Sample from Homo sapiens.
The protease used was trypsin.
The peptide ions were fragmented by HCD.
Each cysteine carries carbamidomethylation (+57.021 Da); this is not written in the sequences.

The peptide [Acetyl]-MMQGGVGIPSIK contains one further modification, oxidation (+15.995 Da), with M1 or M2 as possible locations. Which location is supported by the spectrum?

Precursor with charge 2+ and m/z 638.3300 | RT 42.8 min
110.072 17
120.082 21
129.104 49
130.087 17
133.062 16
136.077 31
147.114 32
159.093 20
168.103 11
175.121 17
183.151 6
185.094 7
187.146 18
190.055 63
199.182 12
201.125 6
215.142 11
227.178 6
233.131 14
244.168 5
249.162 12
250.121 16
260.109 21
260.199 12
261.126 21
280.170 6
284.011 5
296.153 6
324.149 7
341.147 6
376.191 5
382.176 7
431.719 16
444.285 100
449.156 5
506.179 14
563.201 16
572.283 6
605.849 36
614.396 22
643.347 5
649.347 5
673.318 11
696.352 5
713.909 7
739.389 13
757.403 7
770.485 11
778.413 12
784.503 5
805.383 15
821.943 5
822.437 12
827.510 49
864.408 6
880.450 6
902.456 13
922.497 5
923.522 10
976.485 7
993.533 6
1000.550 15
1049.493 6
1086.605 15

Looking at b1 at 190.055 and y11 at 1086.605, the match is with M1, not with M2. The modified site is M1, giving [Acetyl]-M[Oxidation]MQGGVGIPSIK.

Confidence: 99%
Explained peaks:
y4: 444.285
b1: 190.055
y1-H2O: 129.104
y9: 827.510
y1: 147.114
y6: 614.396
y1-NH3: 130.087
b5: 563.201
y11: 1086.605
b4: 506.179
y2: 260.199
y8: 770.485
b3: 449.156